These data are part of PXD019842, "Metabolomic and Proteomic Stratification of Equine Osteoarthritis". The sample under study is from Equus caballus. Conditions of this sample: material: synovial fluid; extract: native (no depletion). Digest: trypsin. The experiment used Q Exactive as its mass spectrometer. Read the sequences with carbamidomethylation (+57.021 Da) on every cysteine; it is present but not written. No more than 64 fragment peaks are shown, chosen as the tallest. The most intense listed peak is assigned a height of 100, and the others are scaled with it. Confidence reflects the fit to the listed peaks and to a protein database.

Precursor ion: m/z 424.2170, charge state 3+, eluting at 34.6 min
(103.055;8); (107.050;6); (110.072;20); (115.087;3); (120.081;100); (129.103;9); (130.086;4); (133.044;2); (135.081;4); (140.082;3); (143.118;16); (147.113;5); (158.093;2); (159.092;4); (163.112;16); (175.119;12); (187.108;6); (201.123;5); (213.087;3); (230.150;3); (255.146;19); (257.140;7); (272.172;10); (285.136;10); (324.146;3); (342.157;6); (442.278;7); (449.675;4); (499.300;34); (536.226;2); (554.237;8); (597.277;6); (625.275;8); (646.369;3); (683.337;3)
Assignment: HFGPDAFGGLPR (99%)
Modifications: none | Formula: C59H83N17O15 | Calculated monoisotopic mass: 1269.6255 Da | Precursor error: +2.9 ppm | Bonds covered: 8 of 11 | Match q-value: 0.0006 | From protein: Carboxypeptidase N subunit 2 (CPN2, A0A9L0SFU2) | Taxon: Equus caballus | Measured neutral mass: 1269.629 Da | Residues the ladder does not order: H1-F2, P4-D5, G9-L10
Fragment annotation: y1 = 175.119, y2 = 272.172, y4 = 442.278, y5 = 499.300, y6 = 646.369, b2 = 285.136, b3 = 342.157, b5 = 554.237, b6 = 625.275, y1-NH3 = 158.093, y2-NH3 = 255.146, b3-H2O = 324.146, b5-H2O = 536.226, a2 = 257.140, a6 = 597.277, int. PD = 213.087, immonium H = 110.072, immonium F = 120.081